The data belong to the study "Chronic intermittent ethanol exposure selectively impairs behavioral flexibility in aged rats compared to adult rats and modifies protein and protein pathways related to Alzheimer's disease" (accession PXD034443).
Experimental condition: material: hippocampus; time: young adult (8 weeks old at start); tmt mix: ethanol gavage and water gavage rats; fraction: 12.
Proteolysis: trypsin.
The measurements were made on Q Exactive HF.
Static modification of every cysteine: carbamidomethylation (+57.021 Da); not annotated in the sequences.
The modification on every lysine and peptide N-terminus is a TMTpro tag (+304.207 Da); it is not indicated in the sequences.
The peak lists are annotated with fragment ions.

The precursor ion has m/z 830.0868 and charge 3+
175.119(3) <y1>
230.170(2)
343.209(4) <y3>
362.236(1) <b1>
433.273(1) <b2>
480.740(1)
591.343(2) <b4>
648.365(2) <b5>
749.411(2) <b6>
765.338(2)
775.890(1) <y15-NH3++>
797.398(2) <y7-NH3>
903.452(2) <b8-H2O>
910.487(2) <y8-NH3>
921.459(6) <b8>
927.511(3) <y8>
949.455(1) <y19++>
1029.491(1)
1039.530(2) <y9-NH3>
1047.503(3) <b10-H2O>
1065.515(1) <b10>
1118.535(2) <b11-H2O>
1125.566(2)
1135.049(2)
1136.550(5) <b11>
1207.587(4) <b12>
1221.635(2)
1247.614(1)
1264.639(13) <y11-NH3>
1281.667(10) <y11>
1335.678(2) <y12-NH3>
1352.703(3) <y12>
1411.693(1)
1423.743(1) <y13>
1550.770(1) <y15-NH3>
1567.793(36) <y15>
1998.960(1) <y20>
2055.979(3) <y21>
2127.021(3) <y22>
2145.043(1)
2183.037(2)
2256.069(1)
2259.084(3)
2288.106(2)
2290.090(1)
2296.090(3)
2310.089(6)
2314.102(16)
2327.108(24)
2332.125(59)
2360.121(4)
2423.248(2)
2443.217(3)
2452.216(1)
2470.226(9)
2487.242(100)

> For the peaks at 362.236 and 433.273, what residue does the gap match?
The step is 71.037; alanine (A) has residue mass 71.037 and matches it.

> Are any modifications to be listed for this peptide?
The answer is no.

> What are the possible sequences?
GAGTGTGDGSAAPQELNNSRPAR (prob. 0.99)

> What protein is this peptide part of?
CUE domain containing 1 (Cuedc1, Q5PQP8), residues 22 to 44.

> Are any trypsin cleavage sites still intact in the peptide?
Zero.

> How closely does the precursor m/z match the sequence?
theoretical_mz=830.0868; error=0.0 ppm.

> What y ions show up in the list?
y1, y3, y8, y11, y12, y13, y15, y19, y20, y21 and y22.